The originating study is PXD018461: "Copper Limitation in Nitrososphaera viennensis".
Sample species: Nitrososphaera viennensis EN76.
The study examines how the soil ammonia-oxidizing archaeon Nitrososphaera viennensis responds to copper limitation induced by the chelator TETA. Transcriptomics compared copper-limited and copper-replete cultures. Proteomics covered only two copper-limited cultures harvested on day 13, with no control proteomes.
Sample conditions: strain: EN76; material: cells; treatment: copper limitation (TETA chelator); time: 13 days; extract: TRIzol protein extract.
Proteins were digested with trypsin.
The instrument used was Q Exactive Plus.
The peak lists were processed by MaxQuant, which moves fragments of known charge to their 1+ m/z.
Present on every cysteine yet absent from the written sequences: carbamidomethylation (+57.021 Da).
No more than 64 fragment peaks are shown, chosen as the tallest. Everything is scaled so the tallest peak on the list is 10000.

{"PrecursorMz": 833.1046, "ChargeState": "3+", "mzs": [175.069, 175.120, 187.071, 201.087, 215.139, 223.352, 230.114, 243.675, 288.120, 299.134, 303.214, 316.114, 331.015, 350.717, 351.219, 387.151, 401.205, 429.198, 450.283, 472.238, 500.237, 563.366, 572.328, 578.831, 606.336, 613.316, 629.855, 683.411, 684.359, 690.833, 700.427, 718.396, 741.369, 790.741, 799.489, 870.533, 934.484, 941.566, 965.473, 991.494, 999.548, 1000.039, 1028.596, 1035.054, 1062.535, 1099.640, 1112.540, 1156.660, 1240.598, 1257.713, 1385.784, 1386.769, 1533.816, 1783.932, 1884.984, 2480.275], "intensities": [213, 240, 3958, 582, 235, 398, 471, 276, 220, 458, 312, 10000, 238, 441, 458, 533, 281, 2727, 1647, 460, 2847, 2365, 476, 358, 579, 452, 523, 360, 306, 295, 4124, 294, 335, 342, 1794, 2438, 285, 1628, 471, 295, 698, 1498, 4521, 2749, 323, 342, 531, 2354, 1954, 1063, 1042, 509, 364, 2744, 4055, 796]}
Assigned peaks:
303.214  y2 +RK
450.283  y3 +F
563.366  y4 +L
700.427  y5 +H
350.717  y5²⁺
799.489  y6 +V
870.533  y7 +A
941.566  y8 +A
1028.596  y9 +S
1099.640  y10 +A
1156.660  y11 +G
578.831  y11²⁺
1257.713  y12 +T
1385.784  y14 +GA
1783.932  y17 +HNF
1884.984  y18 +T
999.548  y19²⁺ +L
1035.054  y20²⁺ +A
187.071  b2 +DA
316.114  b3 +E
429.198  b4 +I
500.237  b5 +A
613.316  b6 +L
965.473  b9 +THN
1112.540  b10 +F
1240.598  b12 +GA
934.484  y18-NH3²⁺
690.833  b14-H2O²⁺
288.120  a3
401.205  a4
472.238  a5
201.087  int. AE
215.139  int. LT
230.114  int. GAT
Sequences that fit:
* DAEIALTHNFGATGASAAVHLFRK [0.99]
Theoretical neutral mass: 2496.2874 Da
Neutral mass: 2496.292 Da